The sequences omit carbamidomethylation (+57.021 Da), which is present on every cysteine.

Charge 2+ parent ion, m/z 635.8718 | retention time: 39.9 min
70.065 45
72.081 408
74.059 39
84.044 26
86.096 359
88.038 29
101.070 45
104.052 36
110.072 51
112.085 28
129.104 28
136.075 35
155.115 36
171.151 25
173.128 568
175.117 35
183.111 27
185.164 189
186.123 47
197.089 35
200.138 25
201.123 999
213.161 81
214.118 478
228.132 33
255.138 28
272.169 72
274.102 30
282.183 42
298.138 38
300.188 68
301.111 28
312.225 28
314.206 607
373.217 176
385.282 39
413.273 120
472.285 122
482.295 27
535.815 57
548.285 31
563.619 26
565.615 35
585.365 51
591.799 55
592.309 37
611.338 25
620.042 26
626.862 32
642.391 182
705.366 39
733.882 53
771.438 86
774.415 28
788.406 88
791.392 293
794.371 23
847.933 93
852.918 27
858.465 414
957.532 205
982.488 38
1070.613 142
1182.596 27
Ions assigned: imm(P) = 70.065; imm(V) = 72.081; a1 = 74.059; imm(E-H2O) = 84.044; imm(L/I) = 86.096; imm(R-NH3) = 112.085; a2 = 173.128; y1 = 175.117; b2-H2O = 183.111; b2 = 201.123; y2 = 272.169; internal SEG = 274.102; internal LVS = 300.188; internal VLV = 312.225; b3 = 314.206; y3 = 373.217; b4 = 413.273; y4 = 472.285; b5-H2O = 482.295; y10^2 = 535.815; y5 = 585.365; b6-H2O = 611.338; prec-H2O^2 = 626.862; y6 = 642.391; y7 = 771.438; y8 = 858.465; y9 = 957.532; y10 = 1070.613
Interpretation: TVLVSEGIVTPR
Confidence: 99%
Not ruled out: none found
Molecular formula: C56H99N15O18
Precursor mass error: -0.2 ppm
Intensity explained: 69%
Bond coverage: 10 of 11
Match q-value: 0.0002
From protein: Low-density lipoprotein receptor-related protein 2 (LRP2, P98164)
Organism: Homo sapiens
Residues whose order the peaks leave open: T1-V2

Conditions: Sample from Homo sapiens. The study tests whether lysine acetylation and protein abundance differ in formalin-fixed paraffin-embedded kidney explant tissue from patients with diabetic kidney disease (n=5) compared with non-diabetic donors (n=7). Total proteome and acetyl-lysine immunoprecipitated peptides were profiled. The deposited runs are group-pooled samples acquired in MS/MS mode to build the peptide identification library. Experimental condition: material: kidney explant tissue (formalin-fixed paraffin-embedded); clinical group: non-diabetic control. Digestion: trypsin. Which instrument and fragmentation? 6550 iFunnel Q-TOF LC/MS and CID.